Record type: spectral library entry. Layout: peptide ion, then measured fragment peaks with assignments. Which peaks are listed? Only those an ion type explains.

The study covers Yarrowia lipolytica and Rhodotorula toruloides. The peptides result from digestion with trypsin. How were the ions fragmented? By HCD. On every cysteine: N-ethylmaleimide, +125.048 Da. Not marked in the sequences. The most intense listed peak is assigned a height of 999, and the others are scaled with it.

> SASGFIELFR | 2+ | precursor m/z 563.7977
[117.065, 11] (internal SG-CO)
[120.080, 260] (imm F)
[131.080, 567] (a2)
[145.060, 26] (internal SG)
[158.092, 12] (y1-NH3)
[159.075, 420] (b2)
[175.118, 101] (y1)
[177.101, 26] (internal GF-CO)
[205.096, 29] (internal GF)
[228.097, 44] (b3-H2O)
[233.164, 74] (internal FI-CO)
[246.107, 84] (b3)
[261.159, 37] (internal FI)
[274.118, 66] (internal SGF-H2O)
[285.118, 112] (b4-H2O)
[292.128, 162] (internal SGF)
[303.129, 40] (b4)
[305.160, 24] (y2-NH3)
[318.180, 27] (internal GFI)
[322.186, 132] (y2)
[339.202, 23] (y5^2)
[390.202, 12] (internal FIE)
[405.212, 37] (internal SGFI)
[412.735, 59] (y6^2)
[418.245, 13] (y3-NH3)
[422.202, 71] (a5)
[432.187, 114] (b5-H2O)
[435.270, 190] (y3)
[450.198, 64] (b5)
[475.757, 142] (y8-H2O^2)
[484.764, 45] (y8^2)
[511.275, 31] (y9-H2O^2)
[545.272, 31] (b6-H2O)
[546.299, 26] (y4-H2O)
[554.793, 149] (precursor-H2O^2)
[674.316, 14] (b7-H2O)
[677.397, 824] (y5)
[824.465, 299] (y6)
[881.487, 519] (y7)
[950.508, 37] (y8-H2O)
[968.518, 999] (y8)
Assignment confidence: secure

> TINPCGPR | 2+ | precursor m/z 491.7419
[158.092, 39] (y1-NH3)
[175.118, 142] (y1)
[187.143, 883] (a2)
[215.138, 205] (b2)
[327.655, 144] (y5^2)
[329.182, 68] (b3)
[384.675, 135] (y6^2)
[768.345, 999] (y6)
Assignment confidence: probable

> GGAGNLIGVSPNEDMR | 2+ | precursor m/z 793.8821
[175.117, 48] (y1)
[212.101, 47] (internal PN)
[306.158, 133] (y2)
[340.124, 94] (b5-NH3)
[442.239, 63] (a6)
[453.208, 197] (b6-NH3)
[470.236, 88] (b6)
[565.310, 62] (b7-H2O)
[566.290, 89] (b7-NH3)
[721.404, 33] (b9-H2O)
[722.379, 36] (b9-NH3)
[739.407, 41] (b9)
[761.324, 167] (y6)
[848.355, 446] (y7)
[947.425, 131] (y8)
[1004.445, 999] (y9)
[1117.528, 520] (y10)
[1230.606, 86] (y11)
Assignment confidence: secure